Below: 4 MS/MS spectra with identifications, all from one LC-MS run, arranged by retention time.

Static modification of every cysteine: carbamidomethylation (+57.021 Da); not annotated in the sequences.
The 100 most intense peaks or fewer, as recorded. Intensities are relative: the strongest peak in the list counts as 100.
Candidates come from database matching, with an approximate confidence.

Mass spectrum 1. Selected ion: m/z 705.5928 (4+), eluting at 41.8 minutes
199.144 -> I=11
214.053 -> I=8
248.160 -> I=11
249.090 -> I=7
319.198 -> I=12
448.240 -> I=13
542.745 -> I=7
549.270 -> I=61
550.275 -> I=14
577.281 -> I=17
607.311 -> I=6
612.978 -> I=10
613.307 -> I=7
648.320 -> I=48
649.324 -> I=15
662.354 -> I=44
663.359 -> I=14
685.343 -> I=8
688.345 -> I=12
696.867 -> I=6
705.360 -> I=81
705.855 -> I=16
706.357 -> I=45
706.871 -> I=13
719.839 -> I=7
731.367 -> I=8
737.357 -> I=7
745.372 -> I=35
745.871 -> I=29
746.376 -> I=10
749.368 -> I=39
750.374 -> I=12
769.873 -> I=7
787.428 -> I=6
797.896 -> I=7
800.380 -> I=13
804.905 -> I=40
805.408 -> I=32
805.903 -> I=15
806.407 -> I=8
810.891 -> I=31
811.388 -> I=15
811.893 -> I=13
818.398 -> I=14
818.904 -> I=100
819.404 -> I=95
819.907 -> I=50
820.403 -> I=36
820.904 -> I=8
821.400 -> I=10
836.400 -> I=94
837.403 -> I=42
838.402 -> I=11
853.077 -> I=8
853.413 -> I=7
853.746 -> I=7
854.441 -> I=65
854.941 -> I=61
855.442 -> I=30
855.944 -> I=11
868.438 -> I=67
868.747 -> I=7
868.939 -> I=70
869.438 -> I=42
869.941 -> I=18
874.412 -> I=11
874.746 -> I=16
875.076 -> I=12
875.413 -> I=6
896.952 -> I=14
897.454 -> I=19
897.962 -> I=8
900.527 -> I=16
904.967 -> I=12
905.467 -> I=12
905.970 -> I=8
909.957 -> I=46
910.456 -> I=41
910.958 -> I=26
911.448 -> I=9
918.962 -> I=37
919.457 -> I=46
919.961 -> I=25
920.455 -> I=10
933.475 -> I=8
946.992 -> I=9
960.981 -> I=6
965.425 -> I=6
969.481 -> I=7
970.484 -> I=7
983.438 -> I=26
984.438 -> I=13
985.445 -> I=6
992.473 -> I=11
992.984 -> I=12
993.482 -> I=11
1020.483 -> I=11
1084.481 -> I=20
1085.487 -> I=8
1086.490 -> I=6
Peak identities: b2 = 199.144, y2 = 248.160, int TM(+15.99) = 249.090, y3 = 319.198, y4 = 448.240, y10++ = 542.745, y5 = 577.281, b17+++ = 612.978, b17+++ isotope = 613.307, y6 = 648.320, y6 isotope = 649.324, b14++ = 745.372, b14++ isotope = 745.871, b14++ 2nd isotope = 746.376, y7 = 749.368, y7 isotope = 750.374, b15++ = 818.904, b15++ isotope = 819.404, b15++ 2nd isotope = 819.907, b15++ 3rd isotope = 820.403, y8 = 836.400, y8 isotope = 837.403, y8 2nd isotope = 838.402, b16++ = 868.438, b16++ isotope = 868.939, b16++ 2nd isotope = 869.438, b16++ 3rd isotope = 869.941, y24+++ = 874.412, y24+++ isotope = 874.746, y24+++ 2nd isotope = 875.076, y24+++ 3rd isotope = 875.413, b17-H2O++ = 909.957, b17-H2O++ isotope = 910.456, b17-H2O++ 2nd isotope = 910.958, b17++ = 918.962, b17++ isotope = 919.457, b17++ 2nd isotope = 919.961, b17++ 3rd isotope = 920.455, y9-H2O = 965.425, y9 = 983.438, y9 isotope = 984.438, y9 2nd isotope = 985.445, b18++ = 992.473, y10-CH4SO = 1020.483, y10 = 1084.481, y10 isotope = 1085.487, y10 2nd isotope = 1086.490
Ranking:
- VVTNARSPGARCYGFVTM(+15.99)STAEEATK | very likely
Monoisotopic mass: 2818.3378 Da; Mass error: +1.5 ppm; Source protein: Scaffold attachment factor B1 (SAFB, Q15424); Neutral mass: 2818.342 Da

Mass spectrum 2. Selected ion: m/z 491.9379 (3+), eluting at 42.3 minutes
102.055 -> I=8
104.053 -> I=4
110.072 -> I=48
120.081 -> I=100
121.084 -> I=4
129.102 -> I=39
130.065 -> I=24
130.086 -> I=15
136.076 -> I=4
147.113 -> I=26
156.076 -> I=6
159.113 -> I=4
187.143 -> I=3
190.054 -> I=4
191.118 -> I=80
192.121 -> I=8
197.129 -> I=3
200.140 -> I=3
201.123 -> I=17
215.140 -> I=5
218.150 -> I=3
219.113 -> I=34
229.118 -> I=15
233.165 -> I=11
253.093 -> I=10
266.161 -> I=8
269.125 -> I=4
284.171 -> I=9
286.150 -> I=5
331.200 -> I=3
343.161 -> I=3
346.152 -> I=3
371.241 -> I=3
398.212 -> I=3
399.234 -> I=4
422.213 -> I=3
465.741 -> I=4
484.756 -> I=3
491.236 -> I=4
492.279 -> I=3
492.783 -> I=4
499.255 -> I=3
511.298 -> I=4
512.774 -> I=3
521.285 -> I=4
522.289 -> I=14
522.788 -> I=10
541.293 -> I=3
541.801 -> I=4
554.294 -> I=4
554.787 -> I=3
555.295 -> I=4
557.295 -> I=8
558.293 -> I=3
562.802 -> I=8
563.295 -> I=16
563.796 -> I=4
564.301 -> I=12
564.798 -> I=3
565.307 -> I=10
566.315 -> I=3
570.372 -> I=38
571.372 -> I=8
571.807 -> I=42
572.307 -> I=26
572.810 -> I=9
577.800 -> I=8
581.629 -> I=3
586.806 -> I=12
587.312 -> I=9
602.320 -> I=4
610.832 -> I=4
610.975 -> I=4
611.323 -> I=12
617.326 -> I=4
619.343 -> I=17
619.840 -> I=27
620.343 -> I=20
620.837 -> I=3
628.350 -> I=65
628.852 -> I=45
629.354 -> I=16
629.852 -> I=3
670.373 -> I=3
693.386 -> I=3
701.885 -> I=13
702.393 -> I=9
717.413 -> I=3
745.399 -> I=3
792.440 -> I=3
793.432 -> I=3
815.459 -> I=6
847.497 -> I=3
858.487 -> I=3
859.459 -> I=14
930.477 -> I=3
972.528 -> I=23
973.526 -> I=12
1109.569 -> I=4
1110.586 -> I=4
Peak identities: imm. H = 110.072, imm. F = 120.081, imm. F isotope = 121.084, y1-H2O = 129.102, y1-NH3 = 130.086, y1 = 147.113, int IT-CO = 187.143, a2 = 191.118, a2 isotope = 192.121, int IT-H2O = 197.129, int IT = 215.140, b2 = 219.113, y2-H2O = 266.161, y2 = 284.171, int RTL = 371.241, y3 = 398.212, y4 = 511.298, y8-NH3++ = 512.774, y8++ = 521.285, y9-H2O++ = 562.802, y9-NH3++ = 563.295, y9-NH3++ isotope = 563.796, y9++ = 571.807, y9++ isotope = 572.307, y9++ 2nd isotope = 572.810, y10-H2O++ = 619.343, y10-NH3++ = 619.840, y10-NH3++ isotope = 620.343, y10++ = 628.350, y10++ isotope = 628.852, y10++ 2nd isotope = 629.354, y10++ 3rd isotope = 629.852, y11++ = 701.885, y11++ isotope = 702.393
Ranking:
- AFITCRTLLNHK | near certain
Monoisotopic mass: 1472.7922 Da; Mass error: -0.2 ppm; Source protein: Zinc finger protein 62 homolog (ZFP62, Q8NB50); Neutral mass: 1472.792 Da

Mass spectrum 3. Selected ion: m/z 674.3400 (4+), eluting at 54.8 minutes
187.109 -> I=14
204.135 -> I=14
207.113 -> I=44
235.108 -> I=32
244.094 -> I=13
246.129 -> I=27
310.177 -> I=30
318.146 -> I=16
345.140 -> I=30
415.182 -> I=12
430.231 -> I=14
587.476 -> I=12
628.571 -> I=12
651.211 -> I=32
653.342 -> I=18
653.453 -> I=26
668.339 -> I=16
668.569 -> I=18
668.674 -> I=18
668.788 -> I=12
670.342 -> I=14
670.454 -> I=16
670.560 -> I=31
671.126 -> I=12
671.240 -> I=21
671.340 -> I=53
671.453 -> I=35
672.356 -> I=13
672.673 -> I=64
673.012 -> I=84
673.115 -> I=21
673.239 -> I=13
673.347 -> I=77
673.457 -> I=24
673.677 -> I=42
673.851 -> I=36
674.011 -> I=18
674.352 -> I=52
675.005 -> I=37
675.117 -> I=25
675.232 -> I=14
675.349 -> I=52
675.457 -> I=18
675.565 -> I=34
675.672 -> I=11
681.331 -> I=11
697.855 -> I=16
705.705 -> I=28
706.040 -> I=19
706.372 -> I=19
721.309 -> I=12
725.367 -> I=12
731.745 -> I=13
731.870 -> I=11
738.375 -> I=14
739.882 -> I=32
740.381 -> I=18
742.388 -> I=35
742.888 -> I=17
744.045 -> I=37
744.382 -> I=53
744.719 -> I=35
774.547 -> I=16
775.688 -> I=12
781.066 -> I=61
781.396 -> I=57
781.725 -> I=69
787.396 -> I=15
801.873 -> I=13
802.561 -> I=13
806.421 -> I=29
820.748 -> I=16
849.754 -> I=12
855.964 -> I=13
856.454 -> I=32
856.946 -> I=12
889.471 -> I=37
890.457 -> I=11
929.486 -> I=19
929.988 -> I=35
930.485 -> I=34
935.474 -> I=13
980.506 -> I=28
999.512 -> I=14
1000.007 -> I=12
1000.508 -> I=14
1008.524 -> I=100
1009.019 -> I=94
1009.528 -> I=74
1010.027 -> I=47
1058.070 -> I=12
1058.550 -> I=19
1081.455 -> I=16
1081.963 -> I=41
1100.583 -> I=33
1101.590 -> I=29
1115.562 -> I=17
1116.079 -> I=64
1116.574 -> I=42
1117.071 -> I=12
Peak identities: a2 = 207.113, b2 = 235.108, y2 = 310.177, b3-H2O = 318.146, int TQD = 345.140, y5-H2O = 671.340, y16+++ = 672.673, y16+++ isotope = 673.012, y16+++ 2nd isotope = 673.347, y16+++ 3rd isotope = 673.677, y17+++ = 705.705, y17+++ isotope = 706.040, y17+++ 2nd isotope = 706.372, y11++ = 742.388, y11++ isotope = 742.888, y18+++ = 744.045, y18+++ isotope = 744.382, y18+++ 2nd isotope = 744.719, y12++ = 806.421, b21+++ = 849.754, y13++ = 855.964, y14++ = 929.486, y14++ isotope = 929.988, y14++ 2nd isotope = 930.485, y16-H2O++ = 999.512, y16-H2O++ isotope = 1000.007, y16-H2O++ 2nd isotope = 1000.508, y16++ = 1008.524, y16++ isotope = 1009.019, y16++ 2nd isotope = 1009.528, y16++ 3rd isotope = 1010.027, y17++ = 1058.070, y18++ = 1115.562
Ranking:
- FSTQDVGTFVQHIHRHNEIHYK as its M+1 isotope | very likely
Monoisotopic mass: 2692.3259 Da; Source protein: Zinc finger protein 518A (ZNF518A, Q6AHZ1); Neutral mass: 2693.331 Da (M+1 peak)

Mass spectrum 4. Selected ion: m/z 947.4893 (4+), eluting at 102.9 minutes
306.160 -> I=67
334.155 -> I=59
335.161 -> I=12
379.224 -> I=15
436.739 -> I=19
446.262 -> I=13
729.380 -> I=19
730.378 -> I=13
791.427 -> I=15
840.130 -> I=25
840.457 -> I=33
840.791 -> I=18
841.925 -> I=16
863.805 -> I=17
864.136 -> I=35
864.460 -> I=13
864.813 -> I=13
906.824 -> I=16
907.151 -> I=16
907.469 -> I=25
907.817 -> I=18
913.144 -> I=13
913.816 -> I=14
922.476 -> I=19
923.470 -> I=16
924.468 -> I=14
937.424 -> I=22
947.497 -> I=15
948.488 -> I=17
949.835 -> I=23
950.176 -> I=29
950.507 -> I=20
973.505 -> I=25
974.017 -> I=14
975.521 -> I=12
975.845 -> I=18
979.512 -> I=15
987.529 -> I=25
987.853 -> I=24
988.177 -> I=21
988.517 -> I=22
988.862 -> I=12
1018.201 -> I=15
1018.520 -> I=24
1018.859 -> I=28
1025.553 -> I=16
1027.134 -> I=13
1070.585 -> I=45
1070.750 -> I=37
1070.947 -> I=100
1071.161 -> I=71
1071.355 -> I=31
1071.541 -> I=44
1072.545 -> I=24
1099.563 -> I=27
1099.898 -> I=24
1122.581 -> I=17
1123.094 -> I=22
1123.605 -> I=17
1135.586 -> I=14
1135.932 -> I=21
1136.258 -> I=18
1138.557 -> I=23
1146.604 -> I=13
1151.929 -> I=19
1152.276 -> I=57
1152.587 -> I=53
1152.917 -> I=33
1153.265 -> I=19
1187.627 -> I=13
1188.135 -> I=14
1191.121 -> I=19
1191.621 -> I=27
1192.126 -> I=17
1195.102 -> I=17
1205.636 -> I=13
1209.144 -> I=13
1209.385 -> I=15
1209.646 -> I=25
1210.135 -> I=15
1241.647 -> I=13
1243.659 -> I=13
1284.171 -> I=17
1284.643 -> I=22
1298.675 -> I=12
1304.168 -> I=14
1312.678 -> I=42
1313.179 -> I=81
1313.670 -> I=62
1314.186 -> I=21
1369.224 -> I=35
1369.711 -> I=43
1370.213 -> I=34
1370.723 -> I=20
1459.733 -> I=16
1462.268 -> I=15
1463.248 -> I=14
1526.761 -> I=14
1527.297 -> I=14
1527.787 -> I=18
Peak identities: a2 = 306.160, b2 = 334.155, b2 isotope = 335.161, y25+++ = 913.144, y17++ = 922.476, y28+++ = 1018.201, y20++ = 1122.581, y33+++ = 1151.929, y21++ = 1191.121, y21++ isotope = 1191.621, y21++ 2nd isotope = 1192.126, y23++ = 1284.171, y24-NH3++ = 1304.168, y24++ = 1312.678, y24++ isotope = 1313.179, y24++ 2nd isotope = 1313.670, y25++ = 1369.224, y13 = 1459.733, y27++ = 1462.268, y28++ = 1526.761
Ranking:
- FWGTSGVESVIGSVHTWLAEAINALQDNRDTLTAK | very likely
Monoisotopic mass: 3785.9013 Da; Mass error: +7.1 ppm; Source protein: Glypican-1 (GPC1, P35052); Neutral mass: 3785.928 Da

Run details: The sample comes from Homo sapiens. Sample conditions: strain: U2OS; treatment: hydroxyurea; time: 2 h; extract: His10-SUMO-2 conjugate purification (denaturing). Proteins were subjected to digestion with trypsin. Peptide fragmentation: HCD.